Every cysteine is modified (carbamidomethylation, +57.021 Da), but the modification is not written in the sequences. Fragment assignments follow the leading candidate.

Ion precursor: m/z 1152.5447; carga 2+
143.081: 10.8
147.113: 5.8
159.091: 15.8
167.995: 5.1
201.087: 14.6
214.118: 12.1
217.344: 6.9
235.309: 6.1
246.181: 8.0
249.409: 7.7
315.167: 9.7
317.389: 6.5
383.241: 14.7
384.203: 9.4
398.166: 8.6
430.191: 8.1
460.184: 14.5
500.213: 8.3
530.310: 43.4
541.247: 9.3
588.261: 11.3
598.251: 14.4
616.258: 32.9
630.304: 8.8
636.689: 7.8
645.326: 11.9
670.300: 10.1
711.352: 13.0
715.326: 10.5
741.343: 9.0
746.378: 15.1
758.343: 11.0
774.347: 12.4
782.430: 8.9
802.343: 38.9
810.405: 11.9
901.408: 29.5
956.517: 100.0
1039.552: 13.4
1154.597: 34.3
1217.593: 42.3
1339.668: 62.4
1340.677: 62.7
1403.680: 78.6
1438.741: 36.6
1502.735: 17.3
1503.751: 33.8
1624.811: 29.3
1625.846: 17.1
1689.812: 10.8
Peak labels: 147.113 -> y1+ +K | 246.181 -> y2+ +V | 383.241 -> y3+ +H | 530.310 -> y4+ +F | 645.326 -> y5+ +D | 746.378 -> y6+ +T | 956.517 -> y8+ +PL | 1217.593 -> y10+ +NM[Oxidation] | 1403.680 -> y11+ +W | 1502.735 -> y12+ +V | 143.081 -> b2+ +AA | 214.118 -> b3+ +A | 430.191 -> b5+ +ES | 616.258 -> b7+ +GE | 802.343 -> b8+ +W | 901.408 -> b9+ +V | 1039.552 -> y9-CH4SO+ | 1438.741 -> y12-CH4SO+ | 598.251 -> b7-H2O+ | 588.261 -> a7+ | 201.087 -> internal-AE | 384.203 -> internal-FHV | 460.184 -> internal-SGEW | 159.091 -> imm. W
First choice: AAAESGEWVWNM[Oxidation]PLTDFHVK (0.99)
Elemental formula: C105H150N26O31S
Intensity explained: 59%
Species: Bdellovibrio bacteriovorus
Precursor neutral mass: 2303.075 Da
Residues the ladder does not order: E4-S5, G6-E7, N11-M12, P13-L14

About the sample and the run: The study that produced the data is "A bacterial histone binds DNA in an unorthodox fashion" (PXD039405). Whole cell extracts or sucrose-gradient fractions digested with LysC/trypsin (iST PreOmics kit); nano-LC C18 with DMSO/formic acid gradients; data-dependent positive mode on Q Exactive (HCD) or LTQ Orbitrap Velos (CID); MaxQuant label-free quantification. Conditions of this sample: organism: Bdellovibrio bacteriovorus; material: cells; extract: whole cell extract; method: Q Exactive, HCD, 120 min gradient. Proteolysis: trypsin. The spectra were recorded with HCD fragmentation.